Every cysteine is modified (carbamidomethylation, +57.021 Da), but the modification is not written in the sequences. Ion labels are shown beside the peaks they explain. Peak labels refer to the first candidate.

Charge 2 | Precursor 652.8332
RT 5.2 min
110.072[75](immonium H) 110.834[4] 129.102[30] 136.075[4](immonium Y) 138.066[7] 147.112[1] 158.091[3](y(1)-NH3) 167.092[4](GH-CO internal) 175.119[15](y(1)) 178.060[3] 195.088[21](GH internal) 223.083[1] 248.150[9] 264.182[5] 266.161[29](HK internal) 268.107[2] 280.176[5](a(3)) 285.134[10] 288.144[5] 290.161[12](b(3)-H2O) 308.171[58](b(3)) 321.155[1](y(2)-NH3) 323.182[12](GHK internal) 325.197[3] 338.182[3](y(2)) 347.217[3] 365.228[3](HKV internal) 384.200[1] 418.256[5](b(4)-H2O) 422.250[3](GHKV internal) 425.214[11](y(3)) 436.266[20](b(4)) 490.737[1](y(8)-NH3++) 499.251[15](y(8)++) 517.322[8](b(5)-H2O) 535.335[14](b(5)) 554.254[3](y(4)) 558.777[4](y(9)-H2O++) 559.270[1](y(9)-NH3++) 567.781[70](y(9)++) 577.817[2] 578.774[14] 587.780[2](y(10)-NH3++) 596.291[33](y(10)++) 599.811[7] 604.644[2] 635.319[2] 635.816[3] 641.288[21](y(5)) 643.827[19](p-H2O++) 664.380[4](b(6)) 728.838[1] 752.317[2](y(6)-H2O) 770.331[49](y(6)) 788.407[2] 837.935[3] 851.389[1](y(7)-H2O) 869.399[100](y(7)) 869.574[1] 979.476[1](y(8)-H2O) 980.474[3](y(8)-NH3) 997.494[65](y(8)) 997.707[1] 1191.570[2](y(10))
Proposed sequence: IGHKVESESYR
Match confidence: firm, 99%
Lower-ranked matches: none found
Modifications: none | Calculated monoisotopic mass: 1303.6521 Da | Precursor mass error: -0.2 ppm | Matched intensity: 85% | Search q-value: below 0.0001 | Protein match: Enolase-phosphatase E1 (ENOPH1, Q9UHY7) | Location: 184-194 | Organism: Homo sapiens | Measured neutral mass: 1303.652 Da | Residues whose order the peaks leave open: none

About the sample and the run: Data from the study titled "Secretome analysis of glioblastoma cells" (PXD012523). This one is from Homo sapiens. Experimental condition: strain: LN308 glioblastoma cell line; material: conditioned medium (secretome); medium: serum-free DMEM; extract: ethanol-precipitated proteins, tryptic digest. enzyme=trypsin. MS instrument: Q Exactive | fragmentation: HCD.